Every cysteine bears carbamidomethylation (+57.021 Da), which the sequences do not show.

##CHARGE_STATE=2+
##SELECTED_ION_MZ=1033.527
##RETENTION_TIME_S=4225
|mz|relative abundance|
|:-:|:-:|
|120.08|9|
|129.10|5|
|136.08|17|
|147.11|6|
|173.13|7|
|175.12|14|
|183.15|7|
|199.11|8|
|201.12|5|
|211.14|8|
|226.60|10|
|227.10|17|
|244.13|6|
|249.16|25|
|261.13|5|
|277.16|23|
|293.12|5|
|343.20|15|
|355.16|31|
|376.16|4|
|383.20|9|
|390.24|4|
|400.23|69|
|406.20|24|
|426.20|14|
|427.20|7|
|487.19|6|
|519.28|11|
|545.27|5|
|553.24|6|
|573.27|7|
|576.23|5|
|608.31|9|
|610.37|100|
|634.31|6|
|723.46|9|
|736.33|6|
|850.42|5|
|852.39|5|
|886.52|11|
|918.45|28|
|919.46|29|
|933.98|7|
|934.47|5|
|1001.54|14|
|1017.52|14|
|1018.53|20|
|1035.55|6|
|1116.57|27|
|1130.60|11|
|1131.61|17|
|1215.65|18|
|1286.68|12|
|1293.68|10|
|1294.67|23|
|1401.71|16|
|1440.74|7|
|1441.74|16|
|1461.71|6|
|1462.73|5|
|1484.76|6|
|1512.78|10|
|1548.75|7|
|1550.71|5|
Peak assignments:
y1	147.11
y4	390.24
y5	519.28
y6	634.31
y9	918.45
y10	1017.52
y11	1130.60
y12	1293.68
y13	1440.74
b2	201.12
y1-H2O	129.10
b6-H2O	608.31
a2	173.13
imm. F	120.08
imm. Y	136.08
y9 13C	919.46
First choice: SLPEQAFYLVGNIDEATAK (confidence 99%)
Modifications: none; Elemental formula: C93H144N22O31; Theoretical neutral mass: 2065.0368 Da; Intensity explained: 21%; Cleavages seen: 10 of 18; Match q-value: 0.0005; Protein: ATP synthase subunit beta, chloroplastic (atpB, P19366); Taxon: Arabidopsis thaliana; Observed mass: 2065.039 Da; Residues whose order the peaks leave open: S1-L2, P3-A6, G11-I13, A16-A18

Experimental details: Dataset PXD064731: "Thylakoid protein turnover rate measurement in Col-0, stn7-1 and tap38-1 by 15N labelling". Taxon: Arabidopsis thaliana. Cleavage enzyme: trypsin. Fragmentation: HCD; instrument: Orbitrap Exploris 240.